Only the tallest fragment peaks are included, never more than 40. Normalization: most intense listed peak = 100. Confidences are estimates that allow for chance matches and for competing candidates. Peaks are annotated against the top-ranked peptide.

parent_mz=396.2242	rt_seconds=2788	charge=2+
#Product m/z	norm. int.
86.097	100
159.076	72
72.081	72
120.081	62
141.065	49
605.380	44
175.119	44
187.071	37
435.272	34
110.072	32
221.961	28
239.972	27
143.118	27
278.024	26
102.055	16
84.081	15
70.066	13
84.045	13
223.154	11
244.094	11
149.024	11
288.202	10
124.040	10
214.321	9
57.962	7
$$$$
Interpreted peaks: y1 +R at 175.119, y2 +L at 288.202, y3 +F at 435.272, y5 +GI at 605.380, b2 +GE at 187.071, b3 +G at 244.094, a2 at 159.076, immonium E-H2O at 84.045, immonium L/I at 86.097, immonium E at 102.055, immonium F at 120.081
Leading candidate: GEGIFLR, secure, 99%
Chemical formula: C36H58N10O10; Precursor mass error: +0.1 ppm; Bonds covered: 5 of 6; Neutral mass: 790.434 Da

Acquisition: organism=Microbacterium sp. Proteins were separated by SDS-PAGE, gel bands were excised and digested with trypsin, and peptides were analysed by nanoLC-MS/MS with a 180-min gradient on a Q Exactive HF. Recorded for this sample: strain: HG3. Cleaved with trypsin. The peptides were measured on Q Exactive HF.